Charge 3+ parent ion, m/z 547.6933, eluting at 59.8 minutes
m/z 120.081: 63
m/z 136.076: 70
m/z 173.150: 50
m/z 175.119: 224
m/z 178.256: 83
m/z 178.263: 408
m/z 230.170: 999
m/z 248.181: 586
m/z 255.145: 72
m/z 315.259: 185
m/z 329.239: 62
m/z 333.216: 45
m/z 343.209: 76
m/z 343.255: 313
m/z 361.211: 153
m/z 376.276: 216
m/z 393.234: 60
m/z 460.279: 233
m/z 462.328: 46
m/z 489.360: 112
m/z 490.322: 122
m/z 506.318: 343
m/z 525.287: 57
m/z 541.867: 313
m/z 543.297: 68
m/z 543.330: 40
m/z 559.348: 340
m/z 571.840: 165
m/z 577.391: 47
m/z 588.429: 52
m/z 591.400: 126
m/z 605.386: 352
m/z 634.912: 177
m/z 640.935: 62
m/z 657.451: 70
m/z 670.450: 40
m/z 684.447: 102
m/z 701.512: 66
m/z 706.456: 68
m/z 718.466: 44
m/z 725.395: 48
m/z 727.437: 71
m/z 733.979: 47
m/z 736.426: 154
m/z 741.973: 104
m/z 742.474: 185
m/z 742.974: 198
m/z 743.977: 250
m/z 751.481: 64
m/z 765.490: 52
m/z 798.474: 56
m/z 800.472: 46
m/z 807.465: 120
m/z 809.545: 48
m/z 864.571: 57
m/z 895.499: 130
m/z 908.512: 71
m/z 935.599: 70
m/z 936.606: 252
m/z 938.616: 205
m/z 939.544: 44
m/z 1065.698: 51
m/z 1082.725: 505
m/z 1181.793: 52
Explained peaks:
175.119: y1
1082.725: y8
541.867: y8++
1181.793: y9
591.400: y9++
640.935: y10++
361.211: b1
460.279: b2
559.348: b3
727.437: b5
798.474: b6
634.912: b8++
684.447: b9++
733.979: b10++
1065.698: y8-NH3
333.216: a1
809.545: int(PAALK[TMT6plex]V)
230.170: intact tag
Top hit: [TMT6plex]-MVVPAALK[TMT6plex]VVR, near certain
Modified residues: a TMT 6/10/11-plex tag on the N-terminus and a TMT 6/10/11-plex tag on K8
Elemental formula: C70[13C]8H139N17[15N]2O16S
Calculated mass: 1640.0577 Da
Error: +0.2 ppm
Matched intensity: 38%
Cleavages seen: 8 of 10
Order not shown by the fragments: P4-A5, L7-K8

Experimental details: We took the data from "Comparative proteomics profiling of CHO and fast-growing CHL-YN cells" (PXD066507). Source organism: Cricetulus griseus. Conditions of this sample: tmt channels: CHO-K1-IgG cells, CHL-YN-IgG cells, lung tissue (triplicates); fraction: 23. Protein digestion was performed with trypsin. Acquired on Orbitrap Fusion Lumos with HCD.